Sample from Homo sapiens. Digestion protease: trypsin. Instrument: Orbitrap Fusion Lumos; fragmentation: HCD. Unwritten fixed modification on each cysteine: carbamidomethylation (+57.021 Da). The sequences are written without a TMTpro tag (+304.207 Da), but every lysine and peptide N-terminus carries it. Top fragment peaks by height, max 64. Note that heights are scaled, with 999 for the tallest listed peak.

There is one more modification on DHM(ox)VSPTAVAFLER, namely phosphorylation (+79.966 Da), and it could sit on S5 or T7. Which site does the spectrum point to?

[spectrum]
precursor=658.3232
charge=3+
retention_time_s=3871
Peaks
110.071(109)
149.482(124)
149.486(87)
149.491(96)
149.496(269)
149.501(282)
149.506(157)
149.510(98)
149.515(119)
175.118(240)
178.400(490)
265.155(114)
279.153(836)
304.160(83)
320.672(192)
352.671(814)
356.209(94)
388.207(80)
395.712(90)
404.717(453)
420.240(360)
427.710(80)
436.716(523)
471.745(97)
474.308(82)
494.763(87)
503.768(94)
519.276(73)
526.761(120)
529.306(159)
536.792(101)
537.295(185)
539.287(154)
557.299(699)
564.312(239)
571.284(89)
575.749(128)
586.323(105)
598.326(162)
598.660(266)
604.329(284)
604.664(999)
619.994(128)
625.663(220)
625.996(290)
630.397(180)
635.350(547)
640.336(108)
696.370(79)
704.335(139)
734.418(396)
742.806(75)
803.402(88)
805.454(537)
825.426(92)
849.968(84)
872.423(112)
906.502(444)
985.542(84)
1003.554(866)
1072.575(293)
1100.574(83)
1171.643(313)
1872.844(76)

The assignment to S5 agrees with y8 at 906.502 and y9 at 1003.554, while the assignment to T7 does not. The modification sits at S5, so the peptide is DHM(ox)VS(ph)PTAVAFLER.

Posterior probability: 99%
Assignments: imm(H) (110.071); y1 (175.118); b2²⁺ (279.153); y2 (304.160); b3²⁺ (352.671); b1 (420.240); b5-H3PO4²⁺ (436.716); a2 (529.306); y10-H3PO4²⁺ (536.792); b2-H2O (539.287); b2 (557.299); y4 (564.312); b8-H3PO4²⁺ (571.284); b7-H2O²⁺ (575.749); y11-H3PO4²⁺ (586.323); precursor-H3PO4³⁺ (625.663); precursor-H3PO4³⁺+i (625.996); y5 (635.350); b3-CH4SO (640.336); b3 (704.335); y6 (734.418); b4 (803.402); y7 (805.454); b5-H3PO4 (872.423); y8 (906.502); y9-H2O (985.542); y9 (1003.554); y10-H3PO4 (1072.575); y11-H3PO4 (1171.643)